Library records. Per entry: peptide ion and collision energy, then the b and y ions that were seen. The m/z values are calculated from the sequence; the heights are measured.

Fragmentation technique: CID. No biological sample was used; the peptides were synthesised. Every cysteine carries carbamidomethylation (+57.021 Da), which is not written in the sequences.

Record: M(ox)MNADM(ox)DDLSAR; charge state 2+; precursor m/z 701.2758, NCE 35
246.156|0.16 <y2>
279.083|0.31 <b2>
333.188|0.54 <y3>
393.126|0.27 <b3>
412.184|0.01 <y7^2>
446.272|0.33 <y4>
464.163|0.34 <b4>
469.698|0.01 <y8^2>
505.216|0.02 <y9^2>
561.299|0.25 <y5>
562.238|0.15 <y10^2>
579.190|0.23 <b5>
627.758|0.04 <y11^2>
676.326|0.32 <y6>
726.226|0.07 <b6>
823.361|0.47 <y7>
841.253|0.10 <b7>
938.388|0.84 <y8>
956.279|0.19 <b8>
1009.425|0.71 <y9>
1069.364|0.23 <b9>
1123.468|1.00 <y10>
1156.396|0.08 <b10>
1227.433|0.07 <b11>
1254.509|0.05 <y11>

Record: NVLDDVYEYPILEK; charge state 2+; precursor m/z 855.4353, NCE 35
276.155|0.02 <y2>
327.203|0.07 <b3>
389.239|0.08 <y3>
442.230|0.03 <b4>
446.245|0.01 <y7^2>
502.324|0.01 <y4>
527.776|0.01 <y8^2>
557.257|0.06 <b5>
577.311|0.01 <y9^2>
599.376|0.44 <y5>
634.824|0.01 <y10^2>
656.325|0.26 <b6>
692.338|0.01 <y11^2>
748.880|0.09 <y12^2>
762.440|0.49 <y6>
798.414|0.01 <y13^2>
819.388|0.12 <b7>
891.482|0.40 <y7>
948.431|0.17 <b8>
1054.546|1.00 <y8>
1111.494|0.22 <b9>
1153.614|0.14 <y9>
1208.547|0.01 <b10>
1268.641|0.15 <y10>
1321.631|0.08 <b11>
1383.668|0.27 <y11>
1434.715|0.05 <b12>
1496.752|0.26 <y12>
1563.758|0.05 <b13>
1595.820|0.01 <y13>

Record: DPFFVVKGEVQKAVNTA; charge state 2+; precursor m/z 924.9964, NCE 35
305.146|0.01 <y3>
360.155|0.08 <b3>
404.214|0.01 <y4>
415.740|0.01 <y8^2>
475.251|0.01 <y5>
480.261|0.01 <y9^2>
507.224|0.12 <b4>
510.263|0.01 <b9^2>
572.820|0.01 <y11^2>
603.346|0.09 <y6>
606.292|0.27 <b5>
622.354|0.01 <y12^2>
671.888|0.01 <y13^2>
687.874|0.02 <b12^2>
705.361|0.26 <b6>
723.393|0.10 <b13^2>
731.405|0.04 <y7>
745.422|0.05 <y14^2>
772.927|0.29 <b14^2>
818.956|0.08 <y15^2>
829.949|0.27 <b15^2>
830.473|0.27 <y8>
833.456|0.06 <b7>
867.483|1.00 <y16^2>
880.473|0.09 <b16^2>
890.477|0.04 <b8>
959.516|0.03 <y9>
1016.537|0.31 <y10>
1019.520|0.09 <b9>
1118.588|0.11 <b10>
1144.632|0.17 <y11>
1243.700|0.13 <y12>
1246.647|0.10 <b11>
1342.769|0.07 <y13>
1374.742|0.10 <b12>
1445.779|0.04 <b13>
1489.837|0.03 <y14>
1544.847|0.07 <b14>
1636.906|0.01 <y15>
1658.890|0.01 <b15>
1733.958|0.01 <y16>

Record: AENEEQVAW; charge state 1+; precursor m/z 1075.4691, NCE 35
315.130|0.01 <b3>
375.203|0.01 <y3>
444.173|0.02 <b4>
503.261|0.03 <y4>
573.215|0.04 <b5>
632.304|0.02 <y5>
701.274|0.12 <b6>
761.346|0.01 <y6>
800.342|0.77 <b7>
871.379|1.00 <b8>
875.389|0.03 <y7>
1004.432|0.01 <y8>